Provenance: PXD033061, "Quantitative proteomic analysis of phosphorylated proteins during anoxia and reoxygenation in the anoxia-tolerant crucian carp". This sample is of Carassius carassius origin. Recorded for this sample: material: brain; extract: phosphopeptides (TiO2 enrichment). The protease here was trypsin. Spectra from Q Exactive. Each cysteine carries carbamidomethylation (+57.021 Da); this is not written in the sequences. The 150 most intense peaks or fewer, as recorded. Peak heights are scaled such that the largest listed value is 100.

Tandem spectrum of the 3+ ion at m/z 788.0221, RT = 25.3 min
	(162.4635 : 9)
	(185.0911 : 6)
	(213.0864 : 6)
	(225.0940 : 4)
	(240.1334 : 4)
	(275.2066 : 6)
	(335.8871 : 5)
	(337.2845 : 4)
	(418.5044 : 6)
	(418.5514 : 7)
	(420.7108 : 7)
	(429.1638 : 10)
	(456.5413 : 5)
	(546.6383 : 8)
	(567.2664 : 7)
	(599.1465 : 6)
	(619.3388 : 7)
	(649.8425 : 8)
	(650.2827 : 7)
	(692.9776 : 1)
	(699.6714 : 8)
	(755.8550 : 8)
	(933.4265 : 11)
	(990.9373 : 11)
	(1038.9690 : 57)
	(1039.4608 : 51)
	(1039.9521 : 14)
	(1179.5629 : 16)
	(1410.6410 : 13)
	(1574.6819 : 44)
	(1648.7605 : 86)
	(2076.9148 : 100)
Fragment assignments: 185.09 (PD-CO internal); 213.09 (PD internal); 240.13 (PAA internal); 275.21 (y2); 429.16 (PDDT internal); 619.34 (y5); 692.98 (y19 3+); 1038.97 (y19 2+); 1648.76 (y15); 2076.91 (y19)
Rank 1: ADVPDDTPAATESQETDQTDKK (possible, 60%)